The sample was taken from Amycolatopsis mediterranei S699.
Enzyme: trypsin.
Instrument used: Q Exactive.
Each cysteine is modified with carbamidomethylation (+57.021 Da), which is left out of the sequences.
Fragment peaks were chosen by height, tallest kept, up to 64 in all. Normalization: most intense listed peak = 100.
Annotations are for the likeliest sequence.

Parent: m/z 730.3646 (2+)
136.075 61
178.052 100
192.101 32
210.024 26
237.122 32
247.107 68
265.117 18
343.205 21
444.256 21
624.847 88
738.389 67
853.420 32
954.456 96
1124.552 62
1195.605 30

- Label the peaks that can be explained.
  136.075: Y immonium
237.122: a2
247.107: b2-H2O
265.117: b2
343.205: y3
444.256: y4
738.389: y6
853.420: y7
954.456: y8
1124.552: y10
1195.605: y11

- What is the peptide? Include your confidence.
  YTAGLTDFFTPAR, probability 0.99

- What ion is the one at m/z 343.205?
  Peak at m/z 343.205, assigned y3: the last 3 residues (PAR), charge 1+.

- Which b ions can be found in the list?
  b2.

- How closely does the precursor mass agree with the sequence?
  Against the calculated m/z of 730.3644, the error is +0.2 ppm.